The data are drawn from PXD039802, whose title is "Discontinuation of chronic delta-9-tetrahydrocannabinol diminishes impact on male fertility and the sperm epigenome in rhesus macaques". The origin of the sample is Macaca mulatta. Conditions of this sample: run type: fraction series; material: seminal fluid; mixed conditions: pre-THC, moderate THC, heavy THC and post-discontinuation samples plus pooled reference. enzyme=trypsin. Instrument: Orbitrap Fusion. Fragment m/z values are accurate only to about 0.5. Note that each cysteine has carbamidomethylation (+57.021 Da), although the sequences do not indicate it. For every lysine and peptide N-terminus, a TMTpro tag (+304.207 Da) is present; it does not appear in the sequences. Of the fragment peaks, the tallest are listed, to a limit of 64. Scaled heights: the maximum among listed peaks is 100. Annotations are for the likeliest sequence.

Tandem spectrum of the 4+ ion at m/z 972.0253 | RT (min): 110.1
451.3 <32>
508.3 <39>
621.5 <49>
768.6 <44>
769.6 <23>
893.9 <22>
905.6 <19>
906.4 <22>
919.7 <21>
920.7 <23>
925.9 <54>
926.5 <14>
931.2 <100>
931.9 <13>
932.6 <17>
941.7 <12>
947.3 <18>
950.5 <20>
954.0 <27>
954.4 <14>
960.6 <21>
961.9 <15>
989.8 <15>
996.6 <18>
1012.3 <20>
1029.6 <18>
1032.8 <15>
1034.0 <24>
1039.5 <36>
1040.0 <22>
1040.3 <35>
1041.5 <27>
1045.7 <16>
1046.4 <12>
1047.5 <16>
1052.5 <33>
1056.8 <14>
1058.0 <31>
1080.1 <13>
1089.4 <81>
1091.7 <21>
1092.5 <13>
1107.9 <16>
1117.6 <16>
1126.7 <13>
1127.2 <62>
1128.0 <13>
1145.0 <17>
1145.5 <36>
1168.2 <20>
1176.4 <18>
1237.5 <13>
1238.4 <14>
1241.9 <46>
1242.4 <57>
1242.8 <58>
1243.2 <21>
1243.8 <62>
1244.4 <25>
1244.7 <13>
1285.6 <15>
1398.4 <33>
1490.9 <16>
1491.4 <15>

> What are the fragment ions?
- 925.9: b12++
- 621.5: y3+
- 768.6: y4+
- 508.3: y2+
- 451.3: y1+
- 954.0: y13++
- 1034.0: b14++ or b22-H2O+++
- 769.6: y4+ isotope
- 893.9: y17+++
- 919.7: b6+
- 1091.7: y6+
- 905.6: y5+
- 1490.9: b21++
- 1032.8: b7+
- 1092.5: y6+ isotope

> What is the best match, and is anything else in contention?
SLVESVLSSPNKESNEEEQVWHFLGK (very high)

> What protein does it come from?
inorganic diphosphatase (PPA2, F6PMS8), residues 324 to 349 (other genes whose proteins hold it: 1).

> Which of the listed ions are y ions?
y1, y2, y3, y4, y5, y6, y13 and y17.